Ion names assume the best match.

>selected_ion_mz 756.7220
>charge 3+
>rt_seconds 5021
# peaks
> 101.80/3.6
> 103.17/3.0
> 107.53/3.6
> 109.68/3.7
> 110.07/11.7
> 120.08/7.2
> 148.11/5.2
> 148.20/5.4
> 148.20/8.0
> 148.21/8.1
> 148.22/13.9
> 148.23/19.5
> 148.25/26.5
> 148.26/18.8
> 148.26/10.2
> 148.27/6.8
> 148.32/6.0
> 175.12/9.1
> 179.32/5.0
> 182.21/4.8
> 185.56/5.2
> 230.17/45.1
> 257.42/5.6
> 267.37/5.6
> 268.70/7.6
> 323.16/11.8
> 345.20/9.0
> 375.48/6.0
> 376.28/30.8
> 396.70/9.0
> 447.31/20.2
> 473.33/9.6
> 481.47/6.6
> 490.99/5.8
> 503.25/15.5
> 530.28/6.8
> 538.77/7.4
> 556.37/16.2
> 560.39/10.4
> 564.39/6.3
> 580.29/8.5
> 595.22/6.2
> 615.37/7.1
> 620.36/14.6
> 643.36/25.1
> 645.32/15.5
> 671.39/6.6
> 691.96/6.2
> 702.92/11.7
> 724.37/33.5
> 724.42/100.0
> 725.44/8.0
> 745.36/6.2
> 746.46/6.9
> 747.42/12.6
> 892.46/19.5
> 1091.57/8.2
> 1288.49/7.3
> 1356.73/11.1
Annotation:
  376.28 y1 +K[TMT6plex]
  447.31 y2 +A
  560.39 y3 +L
  746.46 y5 +DA
  1091.57 y8 +EES
  345.20 b1 +[TMT6plex]-D
  645.32 b3 +YH
  323.16 b3²⁺
  396.70 b4²⁺ +F
  503.25 b6²⁺ +VN
  538.77 b7²⁺ +A
  580.29 b8-H2O²⁺
  110.07 Imm-H
  120.08 Imm-F
  230.17 whole tag
Candidates:
  [TMT6plex]-DYHFVNATEESDALAK[TMT6plex]	99%
Elemental formula: C95[13C]8H156N22[15N]2O33 | Calculated monoisotopic mass: 2267.1476 Da | Error: -1.5 ppm | Explained intensity: 30% | Bonds covered: 10 of 15 | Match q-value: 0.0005 | Organism: Felis catus | Order not shown by the fragments: Y2-H3, V5-N6, E9-S11, D12-A13

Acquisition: The sample was prepared from Felis catus. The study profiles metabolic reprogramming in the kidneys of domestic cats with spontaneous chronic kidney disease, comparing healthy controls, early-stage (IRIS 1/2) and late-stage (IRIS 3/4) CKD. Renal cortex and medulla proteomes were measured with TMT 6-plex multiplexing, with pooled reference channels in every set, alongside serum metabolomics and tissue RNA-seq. Conditions of this sample: material: kidney medulla. The protease used was trypsin. The instrument used was Orbitrap Fusion Lumos.